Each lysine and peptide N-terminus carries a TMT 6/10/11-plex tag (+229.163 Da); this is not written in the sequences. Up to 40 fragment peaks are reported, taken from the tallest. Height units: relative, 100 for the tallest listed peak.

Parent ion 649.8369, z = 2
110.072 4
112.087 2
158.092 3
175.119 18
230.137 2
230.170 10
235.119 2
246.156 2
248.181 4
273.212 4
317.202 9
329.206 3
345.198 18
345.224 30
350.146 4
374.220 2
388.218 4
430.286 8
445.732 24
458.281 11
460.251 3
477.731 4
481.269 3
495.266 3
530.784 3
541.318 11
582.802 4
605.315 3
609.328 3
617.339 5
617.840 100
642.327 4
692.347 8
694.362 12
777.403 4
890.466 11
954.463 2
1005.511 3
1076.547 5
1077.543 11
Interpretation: DLM[+15.9949]PHDVAR
How sure: firm, 99%
Close rivals: none
Modified residues: oxidation on M3
Error: -4.6 ppm
Intensity explained: 74%
Backbone bonds with an ion: 7 of 8
Order taken from the database: P4-H5
Assignments: 110.07 Imm-H, 112.09 Imm-R-NH3, 158.09 y1-NH3, 175.12 y1, 230.17 whole tag, 246.16 y2, 317.20 a1, 345.20 b1, 345.22 y3, 350.15 internal-PHD, 430.29 a2, 458.28 b2, 460.25 y4, 477.73 b6^2+, 541.32 b3-CH4SO, 605.32 b3, 617.84 precursor-CH4SO^2+, 694.36 y6, 777.40 y7-CH4SO, 890.47 b6-CH4SO, 954.46 b6

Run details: organism=Equus caballus. Recorded for this sample: strain: Warmblood; material: gluteus medius muscle; mixed groups: myofibrillar myopathy and control horses in one TMT10 set; extract: RIPA buffer protein extract, tryptic peptides. For digestion, trypsin was used. For these measurements the instrument was Q Exactive HF.